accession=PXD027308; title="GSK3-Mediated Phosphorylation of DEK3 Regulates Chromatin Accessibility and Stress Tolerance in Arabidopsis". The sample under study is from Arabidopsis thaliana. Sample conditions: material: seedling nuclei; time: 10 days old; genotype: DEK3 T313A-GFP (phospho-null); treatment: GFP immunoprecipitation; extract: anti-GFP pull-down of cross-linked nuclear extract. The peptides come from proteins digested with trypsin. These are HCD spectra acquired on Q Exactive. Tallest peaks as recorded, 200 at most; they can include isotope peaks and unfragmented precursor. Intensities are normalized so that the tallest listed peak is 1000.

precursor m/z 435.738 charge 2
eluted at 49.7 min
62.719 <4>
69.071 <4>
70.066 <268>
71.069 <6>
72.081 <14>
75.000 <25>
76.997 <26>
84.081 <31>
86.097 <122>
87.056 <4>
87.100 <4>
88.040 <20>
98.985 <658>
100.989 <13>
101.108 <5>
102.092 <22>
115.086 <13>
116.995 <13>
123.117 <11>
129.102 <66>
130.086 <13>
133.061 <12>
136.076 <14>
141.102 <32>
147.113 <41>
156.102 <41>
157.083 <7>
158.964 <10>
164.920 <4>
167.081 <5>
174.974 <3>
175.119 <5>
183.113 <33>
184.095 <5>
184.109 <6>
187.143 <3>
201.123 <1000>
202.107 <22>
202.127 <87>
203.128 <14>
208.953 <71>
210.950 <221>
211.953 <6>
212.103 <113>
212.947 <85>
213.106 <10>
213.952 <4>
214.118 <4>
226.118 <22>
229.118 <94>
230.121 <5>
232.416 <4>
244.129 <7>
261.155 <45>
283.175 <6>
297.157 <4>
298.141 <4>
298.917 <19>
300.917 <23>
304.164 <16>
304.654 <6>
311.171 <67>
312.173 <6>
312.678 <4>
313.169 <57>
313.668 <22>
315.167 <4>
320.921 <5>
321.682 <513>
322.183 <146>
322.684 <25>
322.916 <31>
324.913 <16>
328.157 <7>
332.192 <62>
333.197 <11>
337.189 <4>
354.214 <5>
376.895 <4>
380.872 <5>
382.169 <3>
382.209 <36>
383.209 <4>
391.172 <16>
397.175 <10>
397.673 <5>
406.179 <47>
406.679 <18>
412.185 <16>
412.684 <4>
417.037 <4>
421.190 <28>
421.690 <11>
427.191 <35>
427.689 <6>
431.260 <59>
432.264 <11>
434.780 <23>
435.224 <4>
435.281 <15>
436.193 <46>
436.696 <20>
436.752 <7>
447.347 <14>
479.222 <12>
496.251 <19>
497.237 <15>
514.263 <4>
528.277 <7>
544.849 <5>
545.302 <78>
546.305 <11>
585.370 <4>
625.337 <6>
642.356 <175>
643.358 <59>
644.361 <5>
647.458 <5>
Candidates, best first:
  DIPNVANK (very strong, 99%)
Mods: none | Calculated monoisotopic mass: 869.4607 Da | Intensity explained: 63% | Cleavages seen: 6 of 7 | Observed mass: 869.461 Da
Peak annotations: a2 (201.123), y6++ (321.682), imm P (70.066), y6 (642.356), y6++ M+1 (322.183), imm L/I (86.097), int PN (212.103), b2 (229.118), a2 M+1 (202.127), y5 (545.302), int PNV (311.171), y1-H2O (129.102), y3 (332.192), y6 M+1 (643.358), y4 (431.260), y6-NH3++ (313.169), y2 (261.155), y1 (147.113), int PNVA (382.209), imm K-NH3 (84.081), y6++ M+2 (322.684), y6-NH3++ M+1 (313.668), a1 (88.040), int PNVAN (496.251), imm V (72.081), a2 M+2 (203.128), y1-NH3 (130.086), y5 M+1 (546.305), y3 M+1 (333.197), y4 M+1 (432.264), int PN M+1 (213.106), y5-NH3 (528.277), y2-NH3 (244.129), int PNV M+1 (312.173), int PN-CO (184.109), imm P M+1 (71.069), y6 M+2 (644.361), imm K (101.108), b2 M+1 (230.121), int NV (214.118), int PNVA M+1 (383.209), y3-NH3 (315.167), imm L/I M+1 (87.100), imm N (87.056)